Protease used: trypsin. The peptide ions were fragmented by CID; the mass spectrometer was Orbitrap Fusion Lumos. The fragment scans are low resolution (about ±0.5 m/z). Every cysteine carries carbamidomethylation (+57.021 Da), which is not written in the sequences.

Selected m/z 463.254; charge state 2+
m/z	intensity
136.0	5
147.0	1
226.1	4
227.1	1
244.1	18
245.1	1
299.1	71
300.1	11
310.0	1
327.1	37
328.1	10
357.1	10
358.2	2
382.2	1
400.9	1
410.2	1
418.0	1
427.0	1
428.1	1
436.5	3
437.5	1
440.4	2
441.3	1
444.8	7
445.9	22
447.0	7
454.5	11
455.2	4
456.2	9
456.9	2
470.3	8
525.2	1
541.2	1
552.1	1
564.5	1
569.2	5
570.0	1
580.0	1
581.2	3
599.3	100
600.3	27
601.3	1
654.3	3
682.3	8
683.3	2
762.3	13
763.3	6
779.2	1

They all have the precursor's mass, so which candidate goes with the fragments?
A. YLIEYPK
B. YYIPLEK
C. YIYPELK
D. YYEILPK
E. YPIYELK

Choose D, YYEILPK.

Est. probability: 99%
Annotated peaks: 599.3 -> y5+, 299.1 -> a2+, 327.1 -> b2+, 600.3 -> y5+ isotope, 244.1 -> y2+, 762.3 -> y6+, 454.5 -> precursor-H2O++, 357.1 -> y3+, 456.2 -> b3+, 682.3 -> b5+, 470.3 -> y4+, 763.3 -> y6+ isotope, 569.2 -> b4+, 226.1 -> y2-H2O+, 654.3 -> a5+, 581.2 -> y5-H2O+, 358.2 -> y3+ isotope, 683.3 -> b5+ isotope, 570.0 -> b4+ isotope